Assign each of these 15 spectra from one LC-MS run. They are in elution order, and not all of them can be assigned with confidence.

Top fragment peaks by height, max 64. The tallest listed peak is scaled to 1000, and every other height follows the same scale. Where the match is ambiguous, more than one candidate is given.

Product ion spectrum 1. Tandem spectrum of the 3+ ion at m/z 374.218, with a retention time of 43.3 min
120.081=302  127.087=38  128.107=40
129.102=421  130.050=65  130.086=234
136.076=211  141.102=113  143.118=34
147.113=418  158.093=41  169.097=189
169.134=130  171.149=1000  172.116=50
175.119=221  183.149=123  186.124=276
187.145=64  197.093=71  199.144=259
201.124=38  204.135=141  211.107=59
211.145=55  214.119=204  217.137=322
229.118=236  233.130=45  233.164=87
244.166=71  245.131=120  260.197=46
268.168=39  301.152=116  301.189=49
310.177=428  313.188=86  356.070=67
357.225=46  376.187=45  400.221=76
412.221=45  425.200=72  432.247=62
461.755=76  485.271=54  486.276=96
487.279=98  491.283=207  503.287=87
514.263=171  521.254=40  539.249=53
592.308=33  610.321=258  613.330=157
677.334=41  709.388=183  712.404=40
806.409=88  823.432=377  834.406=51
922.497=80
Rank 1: VVVNVK[+57.0215]DYK
Conf.: 0.75
Fragment annotation: 129.102 is y1-H2O, 130.086 is y1-NH3, 136.076 is imm(Y), 147.113 is y1, 171.149 is a2, 186.124 is int VN-CO, 199.144 is b2, 214.119 is int VN, 301.152 is int K[+57.0215]D, 310.177 is y2, 313.188 is int VVN, 400.221 is int VK[+57.0215]D, 412.221 is y6^2+, 425.200 is y3, 461.755 is y7^2+, 514.263 is int NVK[+57.0215]D, 592.308 is y4-H2O, 610.321 is y4, 709.388 is y5, 806.409 is y6-NH3, 823.432 is y6, 922.497 is y7

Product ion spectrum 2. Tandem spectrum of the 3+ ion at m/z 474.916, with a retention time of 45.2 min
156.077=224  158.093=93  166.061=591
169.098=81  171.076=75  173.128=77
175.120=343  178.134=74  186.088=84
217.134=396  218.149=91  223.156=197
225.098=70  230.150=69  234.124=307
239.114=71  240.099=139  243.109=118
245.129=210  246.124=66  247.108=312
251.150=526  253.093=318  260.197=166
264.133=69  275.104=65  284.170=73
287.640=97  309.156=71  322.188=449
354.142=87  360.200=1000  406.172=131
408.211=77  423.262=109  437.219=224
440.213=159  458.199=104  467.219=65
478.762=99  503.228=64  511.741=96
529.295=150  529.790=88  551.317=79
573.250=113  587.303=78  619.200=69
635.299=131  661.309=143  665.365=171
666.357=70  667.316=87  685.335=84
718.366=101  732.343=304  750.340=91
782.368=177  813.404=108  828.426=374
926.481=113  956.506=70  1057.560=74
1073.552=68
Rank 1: IHN[+0.9840]TKYNQYLK
Conf.: 0.98
PTMs: deamidation on N3
Calculated mass: 1421.7303 Da
Fragment annotation: 223.156 is a2, 251.150 is b2, 260.197 is y2, 423.262 is y3, 467.219 is b4, 478.762 is y7^2+, 529.295 is y8^2+, 551.317 is y4, 665.365 is y5, 828.426 is y6, 956.506 is y7, 1057.560 is y8

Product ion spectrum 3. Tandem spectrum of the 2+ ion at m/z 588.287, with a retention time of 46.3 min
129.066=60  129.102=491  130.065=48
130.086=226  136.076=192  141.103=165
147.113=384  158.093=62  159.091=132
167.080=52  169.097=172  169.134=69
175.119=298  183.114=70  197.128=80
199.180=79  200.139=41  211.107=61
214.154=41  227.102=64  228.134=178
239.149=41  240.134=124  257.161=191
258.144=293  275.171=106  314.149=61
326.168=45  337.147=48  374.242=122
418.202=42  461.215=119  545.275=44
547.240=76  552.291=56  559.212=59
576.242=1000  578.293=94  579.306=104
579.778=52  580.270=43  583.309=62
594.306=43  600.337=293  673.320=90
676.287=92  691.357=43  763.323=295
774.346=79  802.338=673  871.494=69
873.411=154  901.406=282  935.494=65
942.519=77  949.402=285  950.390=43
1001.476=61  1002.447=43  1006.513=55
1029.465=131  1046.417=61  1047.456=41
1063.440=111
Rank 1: [+42.0106]-RFDDPEVQK
Conf.: 0.80
Fragment annotation: 129.102 is y1-H2O, 130.086 is y1-NH3, 147.113 is y1, 200.139 is int VQ-CO, 227.102 is int PE, 228.134 is int VQ, 257.161 is y2-H2O, 258.144 is y2-NH3, 275.171 is y2, 337.147 is b5^2+, 374.242 is y3, 461.215 is b3, 559.212 is b4-NH3, 576.242 is b4, 579.778 is precursor-NH3^2+, 583.309 is y5-NH3, 600.337 is y5, 774.346 is a6, 802.338 is b6, 873.411 is a7, 901.406 is b7, 1001.476 is a8, 1029.465 is b8

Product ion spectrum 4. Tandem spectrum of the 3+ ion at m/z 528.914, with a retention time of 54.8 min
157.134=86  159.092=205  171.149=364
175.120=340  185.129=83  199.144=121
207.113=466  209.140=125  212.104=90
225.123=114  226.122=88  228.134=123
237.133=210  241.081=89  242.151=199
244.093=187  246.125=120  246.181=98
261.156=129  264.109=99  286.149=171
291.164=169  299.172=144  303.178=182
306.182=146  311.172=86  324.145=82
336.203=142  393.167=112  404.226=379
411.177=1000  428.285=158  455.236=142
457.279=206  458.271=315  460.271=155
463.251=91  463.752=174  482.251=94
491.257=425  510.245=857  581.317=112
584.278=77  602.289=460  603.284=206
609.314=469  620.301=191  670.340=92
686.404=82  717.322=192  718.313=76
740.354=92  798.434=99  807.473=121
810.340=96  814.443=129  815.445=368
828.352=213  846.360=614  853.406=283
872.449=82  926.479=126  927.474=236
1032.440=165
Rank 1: SWHVVMQDE[-18.0106]STQR
Conf.: 0.65
Alternative assignments: SWHVVMQD[-18.0106]ESTQR, 0.20
Fragment annotation, taking the likeliest candidate: 159.092 is imm(W), 171.149 is int VV-CO, 175.120 is y1, 199.144 is int VV, 209.140 is int HV-CO, 237.133 is int HV, 244.093 is int QD, 246.125 is a2, 286.149 is y2-NH3, 303.178 is y2, 324.145 is int WH, 336.203 is int HVV, 393.167 is b3-H2O, 404.226 is y3, 411.177 is b3, 482.251 is a4, 491.257 is y4, 510.245 is b4, 581.317 is a5, 584.278 is y5-H2O, 602.289 is y5, 609.314 is b5, 717.322 is y6, 740.354 is b6, 828.352 is y7-NH3

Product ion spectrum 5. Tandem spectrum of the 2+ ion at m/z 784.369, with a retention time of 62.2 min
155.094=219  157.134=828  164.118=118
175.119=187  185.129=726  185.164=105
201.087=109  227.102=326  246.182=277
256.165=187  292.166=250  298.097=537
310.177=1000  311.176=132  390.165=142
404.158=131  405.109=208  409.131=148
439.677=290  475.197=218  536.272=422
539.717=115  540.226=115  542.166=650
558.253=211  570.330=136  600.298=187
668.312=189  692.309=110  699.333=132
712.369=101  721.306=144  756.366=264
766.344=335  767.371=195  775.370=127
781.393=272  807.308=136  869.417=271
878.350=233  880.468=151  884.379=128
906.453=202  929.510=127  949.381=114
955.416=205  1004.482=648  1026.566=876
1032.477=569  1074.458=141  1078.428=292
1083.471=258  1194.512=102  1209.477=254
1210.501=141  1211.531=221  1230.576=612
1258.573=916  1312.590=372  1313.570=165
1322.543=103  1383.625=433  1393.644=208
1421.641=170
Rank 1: unknown

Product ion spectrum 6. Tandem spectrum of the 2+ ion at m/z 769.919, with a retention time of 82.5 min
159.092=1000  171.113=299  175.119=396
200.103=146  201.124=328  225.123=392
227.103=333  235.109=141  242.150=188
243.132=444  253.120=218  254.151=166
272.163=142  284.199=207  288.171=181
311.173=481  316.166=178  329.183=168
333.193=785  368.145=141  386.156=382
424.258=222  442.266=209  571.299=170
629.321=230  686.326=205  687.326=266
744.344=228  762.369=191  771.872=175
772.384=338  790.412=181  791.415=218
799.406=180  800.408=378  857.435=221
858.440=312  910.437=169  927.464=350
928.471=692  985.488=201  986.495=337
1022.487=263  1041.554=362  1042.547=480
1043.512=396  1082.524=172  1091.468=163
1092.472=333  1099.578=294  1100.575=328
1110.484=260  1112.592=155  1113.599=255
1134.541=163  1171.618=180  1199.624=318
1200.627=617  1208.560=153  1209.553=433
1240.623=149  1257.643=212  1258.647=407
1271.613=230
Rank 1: none found

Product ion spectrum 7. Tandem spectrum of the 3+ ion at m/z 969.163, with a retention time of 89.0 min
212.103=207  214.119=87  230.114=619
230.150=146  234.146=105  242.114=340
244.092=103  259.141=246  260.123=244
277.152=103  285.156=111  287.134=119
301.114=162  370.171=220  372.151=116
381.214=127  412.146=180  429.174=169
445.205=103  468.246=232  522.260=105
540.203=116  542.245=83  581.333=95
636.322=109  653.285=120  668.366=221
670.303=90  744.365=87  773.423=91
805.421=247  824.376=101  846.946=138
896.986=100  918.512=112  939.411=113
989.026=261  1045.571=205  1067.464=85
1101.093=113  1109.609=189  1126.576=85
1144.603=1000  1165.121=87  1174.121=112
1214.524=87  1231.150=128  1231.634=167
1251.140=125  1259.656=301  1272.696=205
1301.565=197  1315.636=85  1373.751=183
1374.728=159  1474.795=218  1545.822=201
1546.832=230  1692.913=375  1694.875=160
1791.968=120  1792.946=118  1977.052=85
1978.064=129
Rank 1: SATQGNQ[+0.9840]QINAVFATTKPEIHSLSFSK
Conf.: 0.60
Alternative assignments: SATQGN[+0.9840]QQINAVFATTKPEIHSLSFSK, 0.20; SATQGNQQ[+0.9840]INAVFATTKPEIHSLSFSK, 0.20
Fragment annotation, taking the likeliest candidate: 212.103 is int TQ-H2O, 230.114 is int TQ, 230.150 is int TK, 234.146 is y2, 242.114 is b3-H2O, 244.092 is int NQ[+0.9840], 260.123 is b3, 285.156 is int NAV, 287.134 is int TQG, 301.114 is int GNQ[+0.9840], 370.171 is b4-H2O, 372.151 is int NQ[+0.9840]Q, 381.214 is y3, 429.174 is int QGNQ[+0.9840], 445.205 is b5, 468.246 is y4, 581.333 is y5, 668.366 is y6, 773.423 is y14^2+, 805.421 is y7, 846.946 is y15^2+, 918.512 is y8, 989.026 is y18^2+, 1045.571 is y19^2+, 1101.093 is y20-NH3^2+, 1109.609 is y20^2+, 1126.576 is y10-H2O, 1144.603 is y10, 1165.121 is y21-H2O^2+, 1174.121 is y21^2+, 1231.150 is y22^2+, 1251.140 is y23-NH3^2+, 1259.656 is y23^2+, 1272.696 is y11, 1373.751 is y12, 1474.795 is y13, 1545.822 is y14, 1546.832 is y14 13C, 1692.913 is y15, 1791.968 is y16, 1977.052 is y18, 1978.064 is y18 13C

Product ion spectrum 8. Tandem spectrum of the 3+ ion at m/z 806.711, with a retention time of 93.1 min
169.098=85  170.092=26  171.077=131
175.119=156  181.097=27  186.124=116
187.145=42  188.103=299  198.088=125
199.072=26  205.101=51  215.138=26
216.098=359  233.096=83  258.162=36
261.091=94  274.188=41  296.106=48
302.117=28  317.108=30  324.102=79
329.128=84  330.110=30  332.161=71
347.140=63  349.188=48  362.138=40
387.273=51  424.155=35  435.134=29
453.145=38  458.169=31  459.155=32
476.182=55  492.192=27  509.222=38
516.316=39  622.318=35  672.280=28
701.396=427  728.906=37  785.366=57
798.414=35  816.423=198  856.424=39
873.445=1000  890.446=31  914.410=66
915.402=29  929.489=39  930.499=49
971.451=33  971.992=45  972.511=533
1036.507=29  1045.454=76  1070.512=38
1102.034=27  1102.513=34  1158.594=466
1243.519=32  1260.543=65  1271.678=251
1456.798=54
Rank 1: NTMEYC[+57.0215]YK[+58.0055]LWVGNGQEIVR
Conf.: 0.70
Fragment annotation: 175.119 is y1, 188.103 is a2, 198.088 is b2-H2O, 199.072 is b2-NH3, 216.098 is b2, 274.188 is y2, 329.128 is b3-H2O, 330.110 is b3-NH3, 347.140 is b3, 362.138 is int TME, 387.273 is y3, 424.155 is int MEY, 435.134 is int EYC[+57.0215]-H2O, 453.145 is int EYC[+57.0215], 458.169 is b4-H2O, 459.155 is b4-NH3, 476.182 is b4, 516.316 is y4, 701.396 is y6, 728.906 is y12^2+, 798.414 is y7-NH3, 890.446 is y14^2+, 971.992 is y15^2+, 1036.507 is y16^2+, 1102.034 is y17^2+, 1243.519 is b9-H2O, 1456.798 is y12

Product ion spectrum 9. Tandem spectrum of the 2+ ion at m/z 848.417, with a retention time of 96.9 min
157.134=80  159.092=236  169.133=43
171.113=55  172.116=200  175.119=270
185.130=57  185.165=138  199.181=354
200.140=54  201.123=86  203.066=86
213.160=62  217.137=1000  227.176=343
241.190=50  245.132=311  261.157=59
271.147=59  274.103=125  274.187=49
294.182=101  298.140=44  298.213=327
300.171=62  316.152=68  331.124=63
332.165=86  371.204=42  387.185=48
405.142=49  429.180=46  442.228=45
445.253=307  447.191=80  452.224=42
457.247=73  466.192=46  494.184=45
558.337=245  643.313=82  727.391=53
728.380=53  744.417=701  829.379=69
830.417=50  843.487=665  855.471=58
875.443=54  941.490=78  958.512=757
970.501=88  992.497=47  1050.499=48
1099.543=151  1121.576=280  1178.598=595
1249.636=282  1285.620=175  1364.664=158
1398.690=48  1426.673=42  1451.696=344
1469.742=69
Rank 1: MLSDAGYDVWLGNVR
Conf.: 0.99
PTMs: none
Calculated mass: 1694.8086 Da
Taxon: Bombyx mori
Cleavage: one end was not made by the enzyme
Fragment annotation: 159.092 is imm(W), 171.113 is int LG, 175.119 is y1, 201.123 is int LS, 203.066 is int SD, 217.137 is a2, 245.132 is b2, 274.103 is int SDA, 274.187 is y2, 298.140 is int LSD-H2O, 300.171 is int WL, 316.152 is int LSD, 331.124 is int SDAG, 332.165 is b3, 371.204 is y3-NH3, 387.185 is int LSDA, 429.180 is b4-H2O, 445.253 is y4, 447.191 is b4, 558.337 is y5, 727.391 is y6-NH3, 744.417 is y6, 843.487 is y7, 941.490 is y8-NH3, 958.512 is y8, 1121.576 is y9, 1178.598 is y10, 1249.636 is y11, 1364.664 is y12, 1451.696 is y13

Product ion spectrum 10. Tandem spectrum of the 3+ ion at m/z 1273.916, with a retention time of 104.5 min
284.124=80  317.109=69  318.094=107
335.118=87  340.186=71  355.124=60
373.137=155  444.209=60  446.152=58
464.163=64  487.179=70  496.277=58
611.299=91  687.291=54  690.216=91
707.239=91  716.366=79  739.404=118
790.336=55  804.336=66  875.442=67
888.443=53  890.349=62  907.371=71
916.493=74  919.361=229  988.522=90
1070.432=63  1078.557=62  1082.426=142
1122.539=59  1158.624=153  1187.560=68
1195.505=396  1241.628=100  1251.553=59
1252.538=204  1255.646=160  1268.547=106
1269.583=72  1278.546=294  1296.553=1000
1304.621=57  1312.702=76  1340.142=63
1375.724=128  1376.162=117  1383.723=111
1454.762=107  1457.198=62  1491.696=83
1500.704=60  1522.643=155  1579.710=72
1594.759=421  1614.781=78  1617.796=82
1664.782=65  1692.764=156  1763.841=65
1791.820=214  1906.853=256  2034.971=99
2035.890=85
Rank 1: MSGEQRDDYLTPEGLVDKPELYAAAYSLNEENSD
Conf.: 0.99
PTMs: none
Calculated mass: 3818.7105 Da
Cleavage: one end was not made by the enzyme
Fragment annotation: 284.124 is int PEG, 317.109 is y3-H2O, 318.094 is y3-NH3, 335.118 is y3, 340.186 is int PEL, 355.124 is int NEE-H2O, 373.137 is int NEE, 444.209 is int SLNE, 446.152 is y4-H2O, 464.163 is y4, 487.179 is int NEEN, 496.277 is int PEGLV, 690.216 is y6-NH3, 707.239 is y6, 790.336 is b14^2+, 804.336 is b7, 890.349 is y8-NH3, 907.371 is y8, 919.361 is b8, 1070.432 is y9, 1082.426 is b9, 1187.560 is b21^2+, 1195.505 is b10, 1278.546 is b11-H2O, 1296.553 is b11, 1304.621 is b23^2+, 1340.142 is b24^2+, 1457.198 is b26^2+, 1491.696 is b27-H2O^2+, 1500.704 is b27^2+, 1522.643 is b13, 1692.764 is b15, 1763.841 is y31-H2O^2+, 1791.820 is b16, 1906.853 is b17, 2034.971 is b18

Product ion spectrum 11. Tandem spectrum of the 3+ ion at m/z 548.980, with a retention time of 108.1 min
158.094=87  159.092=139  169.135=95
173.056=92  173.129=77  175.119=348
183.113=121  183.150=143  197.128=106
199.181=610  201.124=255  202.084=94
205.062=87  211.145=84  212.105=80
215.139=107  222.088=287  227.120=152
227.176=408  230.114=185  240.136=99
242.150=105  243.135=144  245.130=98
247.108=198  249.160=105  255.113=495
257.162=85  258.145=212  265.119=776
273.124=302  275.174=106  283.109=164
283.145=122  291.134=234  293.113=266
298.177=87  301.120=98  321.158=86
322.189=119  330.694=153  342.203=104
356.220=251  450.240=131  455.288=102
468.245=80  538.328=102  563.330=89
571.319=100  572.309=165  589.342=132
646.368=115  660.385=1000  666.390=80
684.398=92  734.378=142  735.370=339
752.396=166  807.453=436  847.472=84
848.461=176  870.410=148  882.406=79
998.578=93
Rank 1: no confident match

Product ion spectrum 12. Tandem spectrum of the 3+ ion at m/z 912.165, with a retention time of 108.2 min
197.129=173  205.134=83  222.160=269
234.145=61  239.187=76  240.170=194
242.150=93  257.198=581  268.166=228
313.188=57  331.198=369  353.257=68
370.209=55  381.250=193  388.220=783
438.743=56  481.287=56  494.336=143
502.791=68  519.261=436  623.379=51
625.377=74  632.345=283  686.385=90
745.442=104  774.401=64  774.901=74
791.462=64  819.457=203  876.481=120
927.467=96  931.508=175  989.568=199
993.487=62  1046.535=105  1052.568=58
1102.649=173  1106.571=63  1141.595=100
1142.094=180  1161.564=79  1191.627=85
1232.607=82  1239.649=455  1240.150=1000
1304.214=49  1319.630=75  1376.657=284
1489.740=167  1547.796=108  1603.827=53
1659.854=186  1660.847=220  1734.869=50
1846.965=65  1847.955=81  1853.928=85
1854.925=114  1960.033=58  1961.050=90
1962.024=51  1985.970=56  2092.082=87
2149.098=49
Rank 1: KKPVALLMH[+57.0215]GLLGSADDWLLMGPSK
Conf.: 0.75
Fragment annotation: 197.129 is int PV, 234.145 is y2, 239.187 is b2-H2O, 240.170 is b2-NH3, 257.198 is b2, 268.166 is int PVA, 313.188 is y3-H2O, 331.198 is y3, 370.209 is y4-H2O, 381.250 is int PVAL, 388.220 is y4, 494.336 is int PVALL, 519.261 is y5, 623.379 is b11^2+, 625.377 is int PVALLM, 632.345 is y6, 927.467 is y17^2+, 931.508 is y8, 1046.535 is y9, 1141.595 is y21^2+, 1142.094 is y21^2+ 13C, 1161.564 is y10, 1232.607 is y11, 1239.649 is y23^2+, 1240.150 is y23^2+ 13C, 1319.630 is y12, 1376.657 is y13, 1489.740 is y14, 1659.854 is y16, 1660.847 is y16 13C, 1853.928 is y17, 1854.925 is y17 13C

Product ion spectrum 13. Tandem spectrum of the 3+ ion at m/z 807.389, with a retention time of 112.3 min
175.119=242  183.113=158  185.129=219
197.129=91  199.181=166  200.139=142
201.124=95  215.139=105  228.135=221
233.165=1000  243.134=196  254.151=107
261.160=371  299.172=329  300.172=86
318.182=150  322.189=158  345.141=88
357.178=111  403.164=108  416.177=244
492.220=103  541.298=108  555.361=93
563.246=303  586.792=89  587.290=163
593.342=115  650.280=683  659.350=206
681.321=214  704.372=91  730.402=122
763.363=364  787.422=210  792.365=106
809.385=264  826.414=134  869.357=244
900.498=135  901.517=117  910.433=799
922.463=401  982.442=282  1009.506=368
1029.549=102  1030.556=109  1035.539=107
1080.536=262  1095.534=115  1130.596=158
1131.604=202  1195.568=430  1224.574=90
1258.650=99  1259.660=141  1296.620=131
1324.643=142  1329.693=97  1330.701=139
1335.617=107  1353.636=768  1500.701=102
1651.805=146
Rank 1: VSAHC[+57.0215]AENLLEC[+57.0215]ILQTEEFR picked at isotope +1
Conf.: 0.99
PTMs: carbamidomethylation on C5 and carbamidomethylation on C12
Calculated mass: 2418.1308 Da
Taxon: Bombyx mori
Fragment annotation: 175.119 is y1, 322.189 is y2, 357.178 is int ENL, 403.164 is int LEC[+57.0215], 563.246 is y4-NH3, 681.321 is y5, 792.365 is y6-NH3, 809.385 is y6, 869.357 is b8, 922.463 is y7, 982.442 is b9, 1035.539 is y8, 1095.534 is b10, 1195.568 is y9, 1224.574 is b11, 1324.643 is y10

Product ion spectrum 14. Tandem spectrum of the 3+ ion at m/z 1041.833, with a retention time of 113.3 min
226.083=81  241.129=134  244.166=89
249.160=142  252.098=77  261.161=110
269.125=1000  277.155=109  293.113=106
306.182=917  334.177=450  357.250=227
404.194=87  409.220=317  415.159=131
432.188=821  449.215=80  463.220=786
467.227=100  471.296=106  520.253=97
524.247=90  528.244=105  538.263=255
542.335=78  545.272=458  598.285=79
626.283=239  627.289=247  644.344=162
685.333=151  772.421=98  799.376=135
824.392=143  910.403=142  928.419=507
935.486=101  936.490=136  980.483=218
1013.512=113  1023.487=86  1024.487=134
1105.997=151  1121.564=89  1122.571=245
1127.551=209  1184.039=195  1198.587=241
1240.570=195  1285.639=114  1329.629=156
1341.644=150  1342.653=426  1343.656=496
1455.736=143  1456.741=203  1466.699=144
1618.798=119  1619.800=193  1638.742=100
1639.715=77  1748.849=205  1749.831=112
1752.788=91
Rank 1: [+26.0157]-NQYLVLGVGTNWNGDHMAFGVNSVDSFR
Conf.: 0.85
PTMs: an acetaldehyde adduct on the N-terminus
Calculated mass: 3122.4669 Da
Fragment annotation: 241.129 is a2, 252.098 is b2-NH3, 269.125 is b2, 404.194 is a3, 409.220 is y3, 415.159 is b3-NH3, 432.188 is b3, 524.247 is y4, 528.244 is b4-NH3, 545.272 is b4, 644.344 is b5, 824.392 is y7, 980.483 is y9, 1105.997 is y20^2+, 1127.551 is y10, 1184.039 is y22^2+, 1198.587 is y11, 1240.570 is y23^2+, 1329.629 is y12, 1466.699 is y13, 1638.742 is y15, 1752.788 is y16

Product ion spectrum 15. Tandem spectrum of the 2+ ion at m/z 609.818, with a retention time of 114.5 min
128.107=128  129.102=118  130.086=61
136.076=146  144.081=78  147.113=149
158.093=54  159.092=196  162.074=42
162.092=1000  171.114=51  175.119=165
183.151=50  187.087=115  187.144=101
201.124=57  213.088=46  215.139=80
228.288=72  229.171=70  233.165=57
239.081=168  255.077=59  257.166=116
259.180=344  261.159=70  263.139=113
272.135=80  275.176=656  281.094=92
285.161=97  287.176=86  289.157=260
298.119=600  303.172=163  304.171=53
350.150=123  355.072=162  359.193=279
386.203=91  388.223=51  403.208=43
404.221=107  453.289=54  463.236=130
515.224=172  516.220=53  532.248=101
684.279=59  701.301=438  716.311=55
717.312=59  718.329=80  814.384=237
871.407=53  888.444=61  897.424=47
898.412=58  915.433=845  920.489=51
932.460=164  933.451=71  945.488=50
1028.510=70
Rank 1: [+26.0157]-FITLWENNR
Conf.: 0.90
PTMs: an acetaldehyde adduct on the N-terminus
Calculated mass: 1217.6193 Da
Fragment annotation: 158.093 is y1-NH3, 159.092 is imm(W), 175.119 is y1, 259.180 is a2, 272.135 is y2-NH3, 287.176 is b2, 388.223 is b3, 403.208 is y3, 515.224 is y4-NH3, 532.248 is y4, 701.301 is y5-NH3, 718.329 is y5, 814.384 is y6-NH3, 915.433 is y7-NH3, 932.460 is y7, 1028.510 is y8-NH3

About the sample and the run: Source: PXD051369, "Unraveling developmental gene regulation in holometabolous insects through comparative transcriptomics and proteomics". Sample origin: Bombyx mori. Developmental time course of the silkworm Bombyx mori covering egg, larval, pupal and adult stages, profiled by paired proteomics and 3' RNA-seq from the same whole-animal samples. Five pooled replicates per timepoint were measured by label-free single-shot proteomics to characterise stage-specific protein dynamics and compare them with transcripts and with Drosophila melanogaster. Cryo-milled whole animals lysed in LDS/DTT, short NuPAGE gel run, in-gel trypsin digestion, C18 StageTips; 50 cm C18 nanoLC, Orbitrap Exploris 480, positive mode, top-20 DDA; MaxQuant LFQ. Sample conditions: material: whole animal; time: egg, freshly laid (white); stage: egg. Proteolysis was carried out with trypsin. Spectra were recorded on Orbitrap Exploris 480 using HCD fragmentation.